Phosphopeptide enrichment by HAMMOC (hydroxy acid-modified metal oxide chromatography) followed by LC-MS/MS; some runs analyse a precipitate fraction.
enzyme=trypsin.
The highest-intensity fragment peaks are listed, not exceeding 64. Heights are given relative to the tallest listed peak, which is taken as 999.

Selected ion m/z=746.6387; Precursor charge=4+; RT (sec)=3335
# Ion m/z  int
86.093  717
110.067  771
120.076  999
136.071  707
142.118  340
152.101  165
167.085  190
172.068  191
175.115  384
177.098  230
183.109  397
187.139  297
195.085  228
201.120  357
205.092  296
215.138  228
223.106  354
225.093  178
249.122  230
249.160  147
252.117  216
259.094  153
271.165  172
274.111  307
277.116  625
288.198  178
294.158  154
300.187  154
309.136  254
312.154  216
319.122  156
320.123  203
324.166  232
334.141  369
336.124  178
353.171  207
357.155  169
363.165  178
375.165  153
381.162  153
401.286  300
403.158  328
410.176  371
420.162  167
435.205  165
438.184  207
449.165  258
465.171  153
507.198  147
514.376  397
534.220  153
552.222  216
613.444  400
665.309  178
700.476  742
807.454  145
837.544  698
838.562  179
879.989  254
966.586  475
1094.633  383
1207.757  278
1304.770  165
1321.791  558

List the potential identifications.
LTNGFEVTSYIGGEGHNLQEHSVILIR
Posterior probability: 99%

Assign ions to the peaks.
700.476,y6
86.093,imm(L/I)
837.544,y7
1321.791,y11
966.586,y8
613.444,y5
514.376,y4
175.115,y1
1094.633,y9
334.141,int(GFE)
401.286,y3
187.139,a2
1207.757,y10
309.136,int(GHN)
879.989,y16^2
324.166,int(HSV)
215.138,b2
312.154,b3-NH3
288.198,y2
1304.770,y11-NH3

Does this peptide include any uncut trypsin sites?
There are none.

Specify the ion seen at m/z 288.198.
For m/z 288.198, the assignment is y2: the last 2 residues (IR), charge 1+.